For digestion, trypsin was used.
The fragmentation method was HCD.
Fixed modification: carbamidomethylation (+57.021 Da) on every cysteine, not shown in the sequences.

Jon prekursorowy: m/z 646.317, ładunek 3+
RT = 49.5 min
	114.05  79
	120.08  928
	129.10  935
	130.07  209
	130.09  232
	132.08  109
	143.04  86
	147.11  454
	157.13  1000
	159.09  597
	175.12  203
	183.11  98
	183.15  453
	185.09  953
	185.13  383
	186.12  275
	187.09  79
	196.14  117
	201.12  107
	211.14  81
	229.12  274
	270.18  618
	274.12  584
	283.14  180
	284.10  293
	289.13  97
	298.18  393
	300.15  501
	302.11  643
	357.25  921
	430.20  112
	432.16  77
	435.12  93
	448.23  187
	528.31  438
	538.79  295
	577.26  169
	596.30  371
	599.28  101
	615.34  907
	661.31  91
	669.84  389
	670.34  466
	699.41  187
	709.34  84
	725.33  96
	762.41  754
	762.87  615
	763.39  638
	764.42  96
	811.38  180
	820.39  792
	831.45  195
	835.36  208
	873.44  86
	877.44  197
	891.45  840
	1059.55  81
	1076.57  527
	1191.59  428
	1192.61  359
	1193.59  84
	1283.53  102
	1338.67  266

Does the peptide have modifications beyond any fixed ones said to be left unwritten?
Yes, list acetylation on the N-terminus.

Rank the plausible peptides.
[+42.0106]-AAIDWFDGKEFSGNPIK - confident

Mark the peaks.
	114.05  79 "b1+"
	120.08  928 "Imm-F"
	129.10  935 "y1-H2O+"
	130.07  209 "?"
	130.09  232 "y1-NH3+"
	132.08  109 "?"
	143.04  86 "?"
	147.11  454 "y1+"
	157.13  1000 "internal-AI-CO"
	159.09  597 "Imm-W"
	175.12  203 "?"
	183.11  98 "?"
	183.15  453 "internal-PI-CO"
	185.09  953 "b2+"
	185.13  383 "internal-AI"
	186.12  275 "internal-GK"
	187.09  79 "?"
	196.14  117 "?"
	201.12  107 "internal-ID-CO"
	211.14  81 "internal-PI"
	229.12  274 "internal-ID"
	270.18  618 "a3+"
	274.12  584 "internal-DW-CO"
	283.14  180 "?"
	284.10  293 "?"
	289.13  97 "?"
	298.18  393 "b3+"
	300.15  501 "internal-AID"
	302.11  643 "internal-DW"
	357.25  921 "y3+"
	430.20  112 "?"
	432.16  77 "?"
	435.12  93 "?"
	448.23  187 "?"
	528.31  438 "y5+"
	538.79  295 "y10++"
	577.26  169 "?"
	596.30  371 "y11++"
	599.28  101 "b5+"
	615.34  907 "y6+"
	661.31  91 "?"
	669.84  389 "y12++"
	670.34  466 "y12++ M+1"
	699.41  187 "?"
	709.34  84 "?"
	725.33  96 "b13-NH3++"
	762.41  754 "y7+"
	762.87  615 "y13++"
	763.39  638 "?"
	764.42  96 "?"
	811.38  180 "y14-H2O++"
	820.39  792 "y14++"
	831.45  195 "?"
	835.36  208 "?"
	873.44  86 "y8-H2O+"
	877.44  197 "?"
	891.45  840 "y8+"
	1059.55  81 "y10-NH3+"
	1076.57  527 "y10+"
	1191.59  428 "y11+"
	1192.61  359 "?"
	1193.59  84 "?"
	1283.53  102 "?"
	1338.67  266 "y12+"

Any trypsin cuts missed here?
1, namely after K9.

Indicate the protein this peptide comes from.
RNA-binding protein FUS (FUS, P35637), residues 349 to 365.